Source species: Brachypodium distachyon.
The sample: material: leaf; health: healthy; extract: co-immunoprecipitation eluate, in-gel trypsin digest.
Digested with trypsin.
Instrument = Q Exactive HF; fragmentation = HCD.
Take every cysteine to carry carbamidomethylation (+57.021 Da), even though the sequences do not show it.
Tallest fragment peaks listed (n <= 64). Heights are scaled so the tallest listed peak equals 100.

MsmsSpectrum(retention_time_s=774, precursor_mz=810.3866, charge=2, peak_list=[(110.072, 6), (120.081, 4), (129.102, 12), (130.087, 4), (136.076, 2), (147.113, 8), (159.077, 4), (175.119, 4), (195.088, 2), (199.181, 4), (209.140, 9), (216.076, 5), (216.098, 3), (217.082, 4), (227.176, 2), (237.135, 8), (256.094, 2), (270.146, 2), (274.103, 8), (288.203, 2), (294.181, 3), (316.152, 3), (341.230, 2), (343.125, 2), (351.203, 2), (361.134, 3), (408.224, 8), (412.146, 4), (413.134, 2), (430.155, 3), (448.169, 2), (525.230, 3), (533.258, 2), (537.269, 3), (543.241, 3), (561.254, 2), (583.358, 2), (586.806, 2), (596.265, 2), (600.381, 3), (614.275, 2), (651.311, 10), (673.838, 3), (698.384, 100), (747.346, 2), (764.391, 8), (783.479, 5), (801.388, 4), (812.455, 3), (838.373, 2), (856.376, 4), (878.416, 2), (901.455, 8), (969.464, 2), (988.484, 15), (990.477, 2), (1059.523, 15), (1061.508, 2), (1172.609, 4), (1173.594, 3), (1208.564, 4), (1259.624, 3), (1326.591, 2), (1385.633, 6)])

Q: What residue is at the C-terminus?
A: K = lysine.

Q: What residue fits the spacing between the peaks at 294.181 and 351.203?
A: The separation is 57.022, consistent with glycine (G) at residue mass 57.021.

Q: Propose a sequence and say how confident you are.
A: TGDSSLASHINEGGFK [99%]

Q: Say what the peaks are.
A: y(9) = 988.48, y(10) = 1059.52, y(1)-18 = 129.10, y(6) = 651.31, y(1) = 147.11, y(8) = 901.46, y(7) = 764.39, y(4) = 408.22, b(3) = 274.10, Imm-H = 110.07, y(1)-17 = 130.09, b(2) = 159.08, y(11) = 1172.61, precursor-18^2+ = 801.39, b(9) = 856.38, Imm-F = 120.08, b(4) = 361.13, y(5) = 537.27, b(5)-18 = 430.16, b(6)-18 = 543.24, y(13)^2+ = 673.84, y(2) = 294.18, b(10) = 969.46, b(5) = 448.17, b(7)-18 = 614.28, b(4)-18 = 343.13, y(11)^2+ = 586.81, b(11)-18^2+ = 533.26, y(3) = 351.20, b(9)-18 = 838.37, b(3)-18 = 256.09, b(6) = 561.25, b(14) = 1326.59

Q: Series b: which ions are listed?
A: b2, b3, b4, b5, b6, b9, b10 and b14.

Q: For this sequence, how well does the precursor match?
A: The error is 0.0 ppm, given a calculated m/z of 810.3866.